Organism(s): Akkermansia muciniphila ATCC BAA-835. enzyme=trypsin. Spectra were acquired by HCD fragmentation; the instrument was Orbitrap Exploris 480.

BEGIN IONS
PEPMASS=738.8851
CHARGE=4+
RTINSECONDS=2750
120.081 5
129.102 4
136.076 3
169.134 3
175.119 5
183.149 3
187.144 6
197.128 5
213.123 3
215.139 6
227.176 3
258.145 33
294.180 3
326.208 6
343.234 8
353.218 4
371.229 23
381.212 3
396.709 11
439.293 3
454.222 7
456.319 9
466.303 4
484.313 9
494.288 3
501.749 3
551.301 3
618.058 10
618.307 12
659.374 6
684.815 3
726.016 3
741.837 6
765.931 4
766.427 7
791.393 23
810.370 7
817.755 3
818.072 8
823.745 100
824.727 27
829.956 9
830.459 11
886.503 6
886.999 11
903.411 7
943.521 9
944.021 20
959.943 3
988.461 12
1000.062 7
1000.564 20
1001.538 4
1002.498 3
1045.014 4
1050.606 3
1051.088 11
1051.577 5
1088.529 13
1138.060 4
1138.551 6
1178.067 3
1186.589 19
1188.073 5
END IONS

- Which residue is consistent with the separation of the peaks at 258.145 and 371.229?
  That is a gap of 113.084, so it matches leucine or isoleucine (L/I) (residue mass 113.084).

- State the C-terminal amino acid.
  That is arginine (R).

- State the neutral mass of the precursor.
  2951.511 Da, the result of (m/z minus 1.00728) times 4.

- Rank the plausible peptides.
  SGLLLPPVSLGLWHNFGAADDFENARR (prob. 99%)

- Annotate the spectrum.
  - 120.08: imm(F)
- 169.13: int. PV-CO
- 175.12: y1
- 197.13: int. PV
- 227.18: int. LL
- 258.15: b3
- 294.18: int. PPV
- 343.23: a4
- 353.22: b4-H2O
- 371.23: b4
- 381.21: int. PPVS
- 396.71: y6 2+
- 454.22: y7 2+
- 456.32: a5
- 466.30: b5-H2O
- 484.31: b5
- 684.82: y12 2+
- 726.02: y19 3+
- 741.84: y13 2+
- 791.39: y21 3+
- 810.37: y14 2+
- 823.75: y22 3+
- 903.41: y15 2+
- 959.94: y16 2+
- 988.46: y17 2+
- 1045.01: y18 2+
- 1088.53: y19 2+
- 1138.06: y20 2+
- 1178.07: y21-NH3 2+
- 1186.59: y21 2+